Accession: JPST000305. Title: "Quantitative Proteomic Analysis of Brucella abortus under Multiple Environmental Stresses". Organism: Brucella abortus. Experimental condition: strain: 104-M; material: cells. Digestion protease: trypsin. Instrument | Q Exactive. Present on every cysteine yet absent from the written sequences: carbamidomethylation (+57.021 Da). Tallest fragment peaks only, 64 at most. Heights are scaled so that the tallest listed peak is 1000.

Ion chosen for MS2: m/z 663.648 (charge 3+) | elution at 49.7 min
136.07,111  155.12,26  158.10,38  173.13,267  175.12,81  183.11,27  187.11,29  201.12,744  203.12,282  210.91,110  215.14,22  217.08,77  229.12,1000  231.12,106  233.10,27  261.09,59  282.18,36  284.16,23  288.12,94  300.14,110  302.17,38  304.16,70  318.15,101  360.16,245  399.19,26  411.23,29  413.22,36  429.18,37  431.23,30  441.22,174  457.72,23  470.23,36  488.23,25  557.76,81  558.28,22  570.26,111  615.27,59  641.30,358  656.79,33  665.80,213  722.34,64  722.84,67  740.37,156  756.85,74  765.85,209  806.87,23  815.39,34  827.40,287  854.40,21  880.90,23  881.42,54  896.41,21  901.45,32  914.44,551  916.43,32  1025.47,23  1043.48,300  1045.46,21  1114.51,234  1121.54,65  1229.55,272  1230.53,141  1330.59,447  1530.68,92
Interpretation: VEMVSITDAESSVAEHER, probability 0.99
Elemental formula: C81H133N23O33S | Bonds covered: 16 of 17 | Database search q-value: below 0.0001 | Protein match: Serine--tRNA ligase (serS, Q57DM2) | Residues: 284-301
Peak labels: 175.12 -> y(1), 304.16 -> y(2), 441.22 -> y(3), 570.26 -> y(4), 641.30 -> y(5), 740.37 -> y(6), 827.40 -> y(7), 914.44 -> y(8), 457.72 -> y(8)++, 1043.48 -> y(9), 1114.51 -> y(10), 557.76 -> y(10)++, 1229.55 -> y(11), 615.27 -> y(11)++, 1330.59 -> y(12), 665.80 -> y(12)++, 722.34 -> y(13)++, 765.85 -> y(14)++, 815.39 -> y(15)++, 880.90 -> y(16)++, 229.12 -> b(2), 360.16 -> b(3), 1025.47 -> y(9)-H2O, 656.79 -> y(12)-H2O++, 756.85 -> y(14)-H2O++, 806.87 -> y(15)-NH3++, 201.12 -> a(2), 187.11 -> int(VS), 203.12 -> int(MV-CO), 215.14 -> int(IT), 217.08 -> int(TD), 231.12 -> int(MV), 233.10 -> int(EM-CO), 261.09 -> int(EM), 284.16 -> int(SIT-H2O), 288.12 -> int(TDA), 300.14 -> int(MVS-H2O), 302.17 -> int(SIT), 318.15 -> int(MVS), 431.23 -> int(MVSI), 722.84 -> y(13)++ M+1